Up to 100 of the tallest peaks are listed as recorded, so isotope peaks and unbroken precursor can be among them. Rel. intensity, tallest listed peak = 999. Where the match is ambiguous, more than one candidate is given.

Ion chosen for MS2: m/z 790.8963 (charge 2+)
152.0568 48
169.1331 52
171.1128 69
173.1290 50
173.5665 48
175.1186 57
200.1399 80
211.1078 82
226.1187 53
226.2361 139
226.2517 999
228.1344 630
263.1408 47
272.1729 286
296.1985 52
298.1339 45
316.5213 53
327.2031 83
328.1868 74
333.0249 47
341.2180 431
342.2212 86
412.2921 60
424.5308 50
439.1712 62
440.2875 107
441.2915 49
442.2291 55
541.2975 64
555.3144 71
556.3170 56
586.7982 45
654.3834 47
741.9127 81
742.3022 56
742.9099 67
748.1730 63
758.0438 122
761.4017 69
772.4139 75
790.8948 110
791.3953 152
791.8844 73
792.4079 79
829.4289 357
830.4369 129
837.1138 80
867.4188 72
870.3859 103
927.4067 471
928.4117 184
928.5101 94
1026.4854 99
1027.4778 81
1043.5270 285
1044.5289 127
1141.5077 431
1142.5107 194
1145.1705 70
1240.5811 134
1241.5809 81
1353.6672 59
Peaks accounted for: 175.12 = y1 +R | 272.17 = y2 +P | 439.17 = y3 +S(ph) | 870.39 = y8 | 927.41 = y9 +G | 1026.49 = y10 +V | 1141.51 = y11 +D | 1240.58 = y12 +V | 1353.67 = y13 +L | 228.13 = b2 +IN | 341.22 = b3 +L | 440.29 = b4 +V | 555.31 = b5 +D | 654.38 = b6 +V | 772.41 = y8-H3PO4 | 829.43 = y9-H3PO4 | 928.51 = y10-H3PO4 | 1043.53 = y11-H3PO4 | 211.11 = b2-NH3 | 200.14 = a2 | 412.29 = a4 | 741.91 = prec-H3PO4++ | 790.89 = prec++ | 171.11 = internal GL | 327.20 = internal NLV | 328.19 = internal LVD | 442.23 = internal NLVD | 342.22 = b3 isotope | 441.29 = b4 isotope | 791.40 = prec++ isotope | 830.44 = y9-H3PO4 isotope | 928.41 = y9 isotope | 1044.53 = y11-H3PO4 isotope | 1142.51 = y11 isotope | 1241.58 = y12 isotope
Possible sequences: {"INLVDVGGGGLFS(ph)PR": "high"}
Molecular formula: C67H110N19O23P
Mass error: +1.3 ppm
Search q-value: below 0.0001
Residues the ladder does not order: I1-N2, G8-F12

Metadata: The sample material stems from Arabidopsis thaliana. The sample: strain: Col-0; genotype: wild type; material: root; treatment: abscisic acid (ABA); dose: 50 µM; time: 0 min; extract: phosphopeptide enrichment (HAMMOC). The digestion used trypsin. How were the spectra acquired? On Q Exactive, using HCD.